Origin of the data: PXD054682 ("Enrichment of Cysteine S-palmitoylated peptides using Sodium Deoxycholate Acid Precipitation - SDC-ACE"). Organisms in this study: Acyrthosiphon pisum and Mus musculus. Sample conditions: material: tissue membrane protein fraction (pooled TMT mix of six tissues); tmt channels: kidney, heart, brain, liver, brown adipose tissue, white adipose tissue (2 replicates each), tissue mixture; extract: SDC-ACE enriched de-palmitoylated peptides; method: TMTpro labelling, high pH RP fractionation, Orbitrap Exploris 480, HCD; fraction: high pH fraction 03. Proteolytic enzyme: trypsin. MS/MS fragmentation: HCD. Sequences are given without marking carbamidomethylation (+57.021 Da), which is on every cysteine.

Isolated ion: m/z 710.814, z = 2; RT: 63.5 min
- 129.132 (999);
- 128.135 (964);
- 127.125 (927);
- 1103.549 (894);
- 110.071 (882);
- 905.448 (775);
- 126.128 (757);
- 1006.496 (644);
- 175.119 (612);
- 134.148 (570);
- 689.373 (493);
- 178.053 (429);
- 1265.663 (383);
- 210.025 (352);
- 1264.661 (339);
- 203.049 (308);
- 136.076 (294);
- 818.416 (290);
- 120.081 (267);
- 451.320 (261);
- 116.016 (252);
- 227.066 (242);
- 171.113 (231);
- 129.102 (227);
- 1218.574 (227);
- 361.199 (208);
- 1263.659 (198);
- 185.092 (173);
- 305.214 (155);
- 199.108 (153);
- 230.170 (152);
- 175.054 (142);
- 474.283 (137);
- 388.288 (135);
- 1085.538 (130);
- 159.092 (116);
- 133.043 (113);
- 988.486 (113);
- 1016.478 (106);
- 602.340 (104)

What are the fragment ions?
y(1) +R (175.119), y(2) +W (361.199), y(3) +L (474.283), y(4) +Q (602.340), y(5) +S (689.373), y(6) +E (818.416), y(7) +S (905.448), y(8) +T (1006.496), y(9) +P (1103.549), y(10) +D (1218.574), b(1) +[+42.0106]-C (203.049), y(8)-H2O (988.486), y(9)-H2O (1085.538), a(1) (175.054), immonium C(cam) (133.043), immonium W (159.092)

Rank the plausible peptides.
[+42.0106]-CDPTSESQLWR, probability 99%